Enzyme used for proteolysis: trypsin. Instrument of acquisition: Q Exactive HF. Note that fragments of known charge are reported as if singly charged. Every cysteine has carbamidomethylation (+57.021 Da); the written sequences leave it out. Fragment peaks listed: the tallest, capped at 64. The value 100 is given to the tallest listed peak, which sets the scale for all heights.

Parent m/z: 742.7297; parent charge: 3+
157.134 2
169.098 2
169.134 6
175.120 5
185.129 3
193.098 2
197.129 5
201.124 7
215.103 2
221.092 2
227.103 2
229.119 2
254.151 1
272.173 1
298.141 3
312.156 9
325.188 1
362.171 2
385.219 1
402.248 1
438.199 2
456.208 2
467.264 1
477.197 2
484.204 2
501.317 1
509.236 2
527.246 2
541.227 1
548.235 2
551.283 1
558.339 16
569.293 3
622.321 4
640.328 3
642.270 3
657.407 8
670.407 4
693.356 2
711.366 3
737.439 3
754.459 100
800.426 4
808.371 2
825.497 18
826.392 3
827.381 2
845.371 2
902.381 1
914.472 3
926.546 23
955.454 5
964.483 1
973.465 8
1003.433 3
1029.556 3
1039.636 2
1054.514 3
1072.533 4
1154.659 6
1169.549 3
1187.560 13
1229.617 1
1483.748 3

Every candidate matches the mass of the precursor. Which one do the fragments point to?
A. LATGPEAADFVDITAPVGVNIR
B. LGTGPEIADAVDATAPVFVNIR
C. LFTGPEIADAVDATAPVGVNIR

Pick A, LATGPEAADFVDITAPVGVNIR.

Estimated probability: 0.99
Fragment matches: 175.120 is y1+ | 402.248 is y3+ | 501.317 is y4+ | 558.339 is y5+ | 657.407 is y6+ | 754.459 is y7+ | 825.497 is y8+ | 926.546 is y9+ | 1039.636 is y10+ | 1154.659 is y11+ | 185.129 is b2+ | 569.293 is b6+ | 640.328 is b7+ | 711.366 is b8+ | 826.392 is b9+ | 973.465 is b10+ | 1072.533 is b11+ | 1187.560 is b12+ | 385.219 is y3-NH3+ | 737.439 is y7-NH3+ | 325.188 is b4-H2O+ | 551.283 is b6-H2O+ | 622.321 is b7-H2O+ | 693.356 is b8-H2O+ | 955.454 is b10-H2O+ | 1054.514 is b11-H2O+ | 1169.549 is b12-H2O+ | 157.134 is a2+ | 169.098 is internal AP | 169.134 is internal PV-CO | 197.129 is internal PV | 201.124 is internal DI-CO | 215.103 is internal VD | 227.103 is internal PE | 229.119 is internal DI | 254.151 is internal PVG | 298.141 is internal PEA | 362.171 is internal DFV | 467.264 is internal PVGVN | 477.197 is internal DFVD | 484.204 is internal PEAAD